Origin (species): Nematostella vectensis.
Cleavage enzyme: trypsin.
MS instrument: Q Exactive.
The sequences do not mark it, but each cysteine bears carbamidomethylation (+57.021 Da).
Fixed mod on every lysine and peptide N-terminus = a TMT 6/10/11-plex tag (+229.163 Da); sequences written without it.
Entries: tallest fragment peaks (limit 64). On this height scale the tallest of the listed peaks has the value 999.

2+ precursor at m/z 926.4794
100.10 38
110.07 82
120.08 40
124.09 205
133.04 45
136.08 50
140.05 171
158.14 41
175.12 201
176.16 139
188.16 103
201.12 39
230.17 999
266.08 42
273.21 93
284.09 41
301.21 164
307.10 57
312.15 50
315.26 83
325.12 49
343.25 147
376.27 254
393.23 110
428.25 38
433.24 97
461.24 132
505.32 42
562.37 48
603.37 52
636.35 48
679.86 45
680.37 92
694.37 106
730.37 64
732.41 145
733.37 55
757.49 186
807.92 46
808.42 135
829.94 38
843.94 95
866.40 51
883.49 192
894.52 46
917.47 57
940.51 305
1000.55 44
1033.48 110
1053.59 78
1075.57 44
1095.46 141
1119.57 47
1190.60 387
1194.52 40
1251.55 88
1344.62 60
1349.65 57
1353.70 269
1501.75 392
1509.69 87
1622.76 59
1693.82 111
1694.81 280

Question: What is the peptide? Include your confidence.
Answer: LCTESCDVGLLSIR
Probability correct: 0.99
Alternatives: none in contention

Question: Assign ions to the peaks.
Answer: 133.04 -> C(cam) immonium; 175.12 -> y1; 230.17 -> whole tag; 315.26 -> a1; 343.25 -> b1; 428.25 -> y8-NH3++; 733.37 -> b4; 757.49 -> y7; 917.47 -> precursor-H2O++; 1095.46 -> b7; 1119.57 -> y10; 1194.52 -> b8; 1251.55 -> b9; 1349.65 -> y12; 1509.69 -> y13